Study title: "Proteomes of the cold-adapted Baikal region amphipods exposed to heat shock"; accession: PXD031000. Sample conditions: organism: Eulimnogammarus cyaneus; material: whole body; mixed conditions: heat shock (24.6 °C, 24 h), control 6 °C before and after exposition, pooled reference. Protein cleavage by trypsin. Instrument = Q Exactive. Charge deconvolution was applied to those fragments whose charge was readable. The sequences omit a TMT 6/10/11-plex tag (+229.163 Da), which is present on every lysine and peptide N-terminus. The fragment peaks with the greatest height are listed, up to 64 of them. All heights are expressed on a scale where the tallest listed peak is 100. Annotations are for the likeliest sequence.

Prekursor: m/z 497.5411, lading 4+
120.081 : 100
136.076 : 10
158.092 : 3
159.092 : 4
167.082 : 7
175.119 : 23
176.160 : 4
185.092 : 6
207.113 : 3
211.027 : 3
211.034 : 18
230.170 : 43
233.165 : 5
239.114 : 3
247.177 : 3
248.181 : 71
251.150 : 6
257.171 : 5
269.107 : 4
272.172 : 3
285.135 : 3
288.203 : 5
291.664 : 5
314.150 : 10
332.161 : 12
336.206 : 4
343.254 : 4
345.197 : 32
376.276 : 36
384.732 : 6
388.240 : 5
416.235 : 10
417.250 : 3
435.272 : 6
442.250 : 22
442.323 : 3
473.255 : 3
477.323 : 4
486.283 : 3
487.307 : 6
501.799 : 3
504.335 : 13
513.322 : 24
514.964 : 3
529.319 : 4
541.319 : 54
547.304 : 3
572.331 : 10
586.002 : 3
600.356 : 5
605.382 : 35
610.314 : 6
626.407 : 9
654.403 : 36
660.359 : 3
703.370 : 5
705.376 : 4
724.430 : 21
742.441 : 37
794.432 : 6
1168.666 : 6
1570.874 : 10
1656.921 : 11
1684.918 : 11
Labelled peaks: 376.276 = y1 | 504.335 = y2 | 605.382 = y3 | 742.441 = y4 | 501.799 = y6^2 | 345.197 = b1 | 442.250 = b2 | 541.319 = b3 | 654.403 = b4 | 487.307 = y2-17 | 724.430 = y4-18 | 1168.666 = y8-18 | 513.322 = a3 | 626.407 = a4 | 167.082 = internal PS-18 | 185.092 = internal PS | 239.114 = internal HT | 251.150 = internal IH | 314.150 = internal FPS-18 | 332.161 = internal FPS | 120.081 = immonium F | 230.170 = whole tag
Top hit: DPVLFPSFIHTQK
Reliability: 99%
PTMs: only the fixed ones; Theoretical neutral mass: 1986.1344 Da; Precursor error: +0.4 ppm; Intensity explained: 63%; Backbone bonds with an ion: 9 of 12; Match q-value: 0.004; Observed mass: 1986.135 Da; Order taken from the database: F5-S7, F8-I9